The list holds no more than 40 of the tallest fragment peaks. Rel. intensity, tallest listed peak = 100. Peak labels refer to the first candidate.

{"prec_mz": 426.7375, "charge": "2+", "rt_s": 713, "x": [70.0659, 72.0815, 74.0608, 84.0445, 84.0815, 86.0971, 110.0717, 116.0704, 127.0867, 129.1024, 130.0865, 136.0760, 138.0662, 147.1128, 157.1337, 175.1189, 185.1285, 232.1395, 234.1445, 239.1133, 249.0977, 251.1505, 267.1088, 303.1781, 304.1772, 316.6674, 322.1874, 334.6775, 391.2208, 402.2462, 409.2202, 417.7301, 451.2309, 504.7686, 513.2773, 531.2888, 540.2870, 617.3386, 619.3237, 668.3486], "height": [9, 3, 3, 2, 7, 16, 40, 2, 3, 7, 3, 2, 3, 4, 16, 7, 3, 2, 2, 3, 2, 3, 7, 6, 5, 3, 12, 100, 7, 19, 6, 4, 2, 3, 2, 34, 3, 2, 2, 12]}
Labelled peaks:
y1: 175.1189
y2: 232.1395
y3: 303.1781
y4: 402.2462
y5: 531.2888
y6: 668.3486
y6^2: 334.6775
y7^2: 391.2208
b2: 185.1285
b3: 322.1874
b4: 451.2309
y5-18: 513.2773
b3-18: 304.1772
a2: 157.1337
precursor-18^2: 417.7301
int HE-28: 239.1133
int HE-18: 249.0977
int LH: 251.1505
int HE: 267.1088
imm V: 72.0815
imm E-18: 84.0445
imm L/I: 86.0971
imm H: 110.0717
Peptide: ALHEVAGR [99%]
Formula: C36H61N13O11
Theoretical neutral mass: 851.4613 Da
Backbone bonds with an ion: 7 of 7
Order taken from the database: none

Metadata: The biological material was derived from Methylocystis hydrogenophila. Digestion protease: trypsin. The spectra were recorded on Q Exactive.